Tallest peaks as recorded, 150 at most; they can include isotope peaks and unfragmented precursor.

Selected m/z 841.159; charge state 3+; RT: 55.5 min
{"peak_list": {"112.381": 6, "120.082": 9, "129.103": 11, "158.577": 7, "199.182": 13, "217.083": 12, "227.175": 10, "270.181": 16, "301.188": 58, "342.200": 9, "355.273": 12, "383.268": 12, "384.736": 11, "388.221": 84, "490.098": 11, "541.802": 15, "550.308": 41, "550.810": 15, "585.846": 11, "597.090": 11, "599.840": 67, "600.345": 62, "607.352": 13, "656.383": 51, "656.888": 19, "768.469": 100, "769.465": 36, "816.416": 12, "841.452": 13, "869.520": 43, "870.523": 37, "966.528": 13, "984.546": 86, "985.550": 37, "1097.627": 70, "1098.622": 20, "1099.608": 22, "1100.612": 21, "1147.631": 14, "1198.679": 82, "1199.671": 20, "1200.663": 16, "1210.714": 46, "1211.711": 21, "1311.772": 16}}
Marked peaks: y3 (301.188), y4 (388.221), y8 (768.469), y8(2+) (384.736), y9 (869.520), y10 (984.546), y11 (1097.627), y12 (1210.714), b3 (270.181), b4 (383.268), b10 (1099.608), b10(2+) (550.308), b11 (1198.679), b11(2+) (599.840), b12 (1311.772), b12(2+) (656.383), y1-18 (129.103), y10-18 (966.528), b10-17(2+) (541.802), a4 (355.273), int. IL-28 (199.182), int. DT (217.083), int. IL (227.175), b10(2+) isotope (550.810), b11(2+) isotope (600.345), b12(2+) isotope (656.888), y9 isotope (870.523), y10 isotope (985.550), y11 isotope (1098.622), b10 isotope (1100.612), y12 isotope (1211.711)
ID: LGVITEKETQVILLDTPGIISPGK
Chance of being right: 90%
Also possible: -
Mods: none
Elemental formula: C114H197N27O36
Intensity explained: 86%
Cleavages seen: 11 of 23
Protein's organism: Homo sapiens
Precursor neutral mass: 2520.455 Da

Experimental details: The sample originates from Homo sapiens. Fragmentation mode: HCD.